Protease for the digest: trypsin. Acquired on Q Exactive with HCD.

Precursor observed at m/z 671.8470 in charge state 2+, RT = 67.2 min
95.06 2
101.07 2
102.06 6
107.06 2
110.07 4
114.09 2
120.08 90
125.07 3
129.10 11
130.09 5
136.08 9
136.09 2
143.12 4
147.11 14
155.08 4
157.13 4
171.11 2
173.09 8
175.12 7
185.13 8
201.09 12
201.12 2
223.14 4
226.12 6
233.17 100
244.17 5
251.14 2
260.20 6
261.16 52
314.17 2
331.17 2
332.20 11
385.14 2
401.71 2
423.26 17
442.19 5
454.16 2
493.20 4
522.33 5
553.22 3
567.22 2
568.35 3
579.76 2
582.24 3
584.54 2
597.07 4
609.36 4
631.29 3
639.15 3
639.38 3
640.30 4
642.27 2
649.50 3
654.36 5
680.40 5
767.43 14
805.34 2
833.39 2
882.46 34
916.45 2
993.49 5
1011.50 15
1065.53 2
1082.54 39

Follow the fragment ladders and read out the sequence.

Precursor m/z 671.8470, charge 2+, neutral mass 1341.679 Da.

Start at 19.018 (water plus a proton) and follow the y series from the C-terminus:
y1 147.11: +128.09 = K
y2 260.20: +113.09 = L/I
y3 423.26: +163.06 = Y
y4 522.33: +99.07 = V
y5 609.36: +87.03 = S
y6 680.40: +71.04 = A
y7 767.43: +87.03 = S
y8 882.46: +115.03 = a mass that would fit D
y9 1011.50: +129.04 = E
y10 1082.54: +71.04 = A
From the final y ion to the full peptide (MH+): 260.15 = a gap that may be F + L/I (this step gives no order)

b ladder, read from the N-terminal end, beginning with a proton (1.007):
b2 261.16: +260.15 = a gap that may be F + L/I (this step gives no order)
b3 332.20: +71.04 = A

That gives {260.15}AE{115.03}SASVYLK; these steps do not settle the rest. I and L are not distinguished.

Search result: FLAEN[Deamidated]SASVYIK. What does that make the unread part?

Gap 260.15 -> FL (260.152)
Gap 115.03 -> N[Deamidated] (115.027)
The whole peptide comes to 1341.682 Da, against 1341.679 measured.

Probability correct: 0.99
What each peak is: immonium E at 102.06 | immonium F at 120.08 | y(1)-H2O+ at 129.10 | y(1)-NH3+ at 130.09 | immonium Y at 136.08 | y(1)+ at 147.11 | int LA-CO at 157.13 | int AE-CO at 173.09 | int LA at 185.13 | int AE at 201.09 | a(2)+ at 233.17 | y(2)+ at 260.20 | b(2)+ at 261.16 | int LAE at 314.17 | b(3)+ at 332.20 | y(3)+ at 423.26 | y(4)+ at 522.33 | y(5)+ at 609.36 | y(6)+ at 680.40 | y(7)+ at 767.43 | y(8)+ at 882.46 | y(9)-H2O+ at 993.49 | y(9)+ at 1011.50 | y(10)+ at 1082.54